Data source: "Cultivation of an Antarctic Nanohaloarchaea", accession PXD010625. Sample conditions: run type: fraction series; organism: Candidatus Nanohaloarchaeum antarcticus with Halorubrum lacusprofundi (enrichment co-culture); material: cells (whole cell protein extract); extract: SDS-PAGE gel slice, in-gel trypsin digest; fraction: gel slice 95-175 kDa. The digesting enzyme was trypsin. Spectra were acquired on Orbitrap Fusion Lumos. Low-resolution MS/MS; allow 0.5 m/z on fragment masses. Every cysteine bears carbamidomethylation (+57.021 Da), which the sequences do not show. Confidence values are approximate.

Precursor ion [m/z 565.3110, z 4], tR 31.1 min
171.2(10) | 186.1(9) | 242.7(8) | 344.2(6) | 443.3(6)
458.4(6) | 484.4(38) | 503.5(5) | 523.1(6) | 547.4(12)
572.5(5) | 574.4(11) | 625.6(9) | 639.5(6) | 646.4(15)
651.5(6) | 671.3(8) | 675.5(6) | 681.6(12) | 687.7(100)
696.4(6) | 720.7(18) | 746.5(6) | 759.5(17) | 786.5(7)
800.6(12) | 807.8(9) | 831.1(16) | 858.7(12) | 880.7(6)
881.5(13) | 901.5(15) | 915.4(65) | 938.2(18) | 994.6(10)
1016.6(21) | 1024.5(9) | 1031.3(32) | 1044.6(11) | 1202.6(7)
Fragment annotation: y4 (547.4), y5 +V (646.4), y6 +I (759.5), y8++ +GV (458.4), y9 +E (1044.6), y9++ (523.1), y10++ +V (572.5), y17+++ (639.5), y19+++ +GS (687.7), y20+++ +V (720.7), b8 (786.5), a2 (171.2), y15++ or y7 (858.7), y16++ or y8 (915.4)
Proposed sequence: VVGSSIDKSELVEGVIVDKER (prob. 99%)
Chemical formula: C97H168N26O35
Explained intensity: 49%
Bonds covered: 10 of 20
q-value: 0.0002
Residues the ladder does not order: G3-S4, S5-K8, S9-L11, G14-V15, D18-R21